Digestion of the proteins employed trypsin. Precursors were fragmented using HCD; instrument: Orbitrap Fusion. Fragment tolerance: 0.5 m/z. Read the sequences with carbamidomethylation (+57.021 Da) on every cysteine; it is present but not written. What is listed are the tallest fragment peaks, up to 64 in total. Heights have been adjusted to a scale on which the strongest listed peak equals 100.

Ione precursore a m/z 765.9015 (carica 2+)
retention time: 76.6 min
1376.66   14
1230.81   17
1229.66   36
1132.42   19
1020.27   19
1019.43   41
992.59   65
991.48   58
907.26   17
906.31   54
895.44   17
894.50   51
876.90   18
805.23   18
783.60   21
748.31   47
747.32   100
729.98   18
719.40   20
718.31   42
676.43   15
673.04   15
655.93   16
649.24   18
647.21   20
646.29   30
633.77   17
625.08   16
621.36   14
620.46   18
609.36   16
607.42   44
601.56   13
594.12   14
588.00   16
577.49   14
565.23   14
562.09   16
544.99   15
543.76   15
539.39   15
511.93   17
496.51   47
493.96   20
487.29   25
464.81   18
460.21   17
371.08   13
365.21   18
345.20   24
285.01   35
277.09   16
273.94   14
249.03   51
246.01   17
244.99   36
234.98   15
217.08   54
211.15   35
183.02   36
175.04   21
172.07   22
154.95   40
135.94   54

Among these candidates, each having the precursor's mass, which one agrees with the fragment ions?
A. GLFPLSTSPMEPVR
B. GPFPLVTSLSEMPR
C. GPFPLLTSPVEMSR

Option C: GPFPLLTSPVEMSR. Count of matched b and y ions: 4 for A, 7 for B and 12 for C.

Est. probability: 99%
Interpreted peaks:
m/z 154.95: b2
m/z 175.04: y1
m/z 273.94: a3
m/z 371.08: a4
m/z 718.31: y6
m/z 719.40: y6 isotope
m/z 805.23: y7
m/z 906.31: y8
m/z 907.26: y8 isotope
m/z 991.48: b10-18
m/z 1019.43: y9
m/z 1020.27: y9 isotope
m/z 1132.42: y10
m/z 1229.66: y11
m/z 1230.81: y11 isotope
m/z 1376.66: y12